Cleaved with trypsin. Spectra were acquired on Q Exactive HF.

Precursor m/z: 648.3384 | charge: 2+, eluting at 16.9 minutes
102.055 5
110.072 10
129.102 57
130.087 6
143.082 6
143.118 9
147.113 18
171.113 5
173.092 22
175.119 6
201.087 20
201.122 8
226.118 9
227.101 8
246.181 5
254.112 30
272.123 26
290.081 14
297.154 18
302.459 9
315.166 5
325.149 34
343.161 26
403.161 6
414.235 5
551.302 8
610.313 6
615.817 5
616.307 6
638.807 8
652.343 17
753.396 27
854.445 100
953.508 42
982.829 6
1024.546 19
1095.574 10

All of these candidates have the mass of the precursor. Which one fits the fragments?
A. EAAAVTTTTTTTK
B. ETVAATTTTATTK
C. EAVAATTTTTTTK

The answer is A, EAAAVTTTTTTTK. b and y ions with a match: 11 for A, 1 for B and 7 for C.

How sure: confident, 99%
Peak assignments: 147.113: y1, 551.302: y5, 652.343: y6, 753.396: y7, 854.445: y8, 953.508: y9, 1024.546: y10, 1095.574: y11, 201.087: b2, 272.123: b3, 343.161: b4, 129.102: y1-H2O, 130.087: y1-NH3, 254.112: b3-H2O, 325.149: b4-H2O, 102.055: a1, 173.092: a2, 315.166: a4, 143.082: int(AA), 143.118: int(AV-CO), 171.113: int(AV), 201.122: int(VT)